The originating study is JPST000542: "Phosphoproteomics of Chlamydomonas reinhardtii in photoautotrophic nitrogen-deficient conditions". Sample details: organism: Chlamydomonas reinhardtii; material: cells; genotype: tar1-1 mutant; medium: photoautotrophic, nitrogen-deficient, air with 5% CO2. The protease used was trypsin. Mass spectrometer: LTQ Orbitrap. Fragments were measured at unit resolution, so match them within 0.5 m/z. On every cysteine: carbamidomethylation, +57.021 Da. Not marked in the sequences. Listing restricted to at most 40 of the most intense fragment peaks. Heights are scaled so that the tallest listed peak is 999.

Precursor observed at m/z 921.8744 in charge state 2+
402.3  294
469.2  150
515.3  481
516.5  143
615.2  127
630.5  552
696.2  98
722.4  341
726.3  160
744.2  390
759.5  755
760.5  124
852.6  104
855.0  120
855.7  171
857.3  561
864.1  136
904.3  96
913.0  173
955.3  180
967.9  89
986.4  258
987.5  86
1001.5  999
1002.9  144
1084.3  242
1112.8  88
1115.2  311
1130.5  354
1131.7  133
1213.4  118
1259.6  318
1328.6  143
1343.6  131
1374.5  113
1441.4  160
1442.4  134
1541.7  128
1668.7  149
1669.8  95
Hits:
1. WDS[+79.9663]DEELEEDLGGLR, probability 0.99
Molecular formula: C74H112N19O34P | Mass error: -0.8 ppm | Explained intensity: 86% | Backbone bonds with an ion: 11 of 14 | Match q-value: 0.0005 | Order not shown by the fragments: W1-D2, G12-L14
Explained peaks:
y4 402.3
b3 469.2
y5 515.3
b5-H3PO4 615.2
y6 630.5
y13-H3PO4(2+) 722.4
b6-H3PO4 744.2
y7 759.5
y7 M+1 760.5
b7-H3PO4 857.3
p-H2O(2+) 913.0
b7 955.3
b8-H3PO4 986.4
b8-H3PO4 M+1 987.5
y9 1001.5
b8 1084.3
b9-H3PO4 1115.2
y10 1130.5
y10 M+1 1131.7
b9 1213.4
y11 1259.6
b10 1328.6
b11-H3PO4 1343.6
y12 1374.5
b11 1441.4
b11 M+1 1442.4
y13 1541.7
b14 1668.7
b14 M+1 1669.8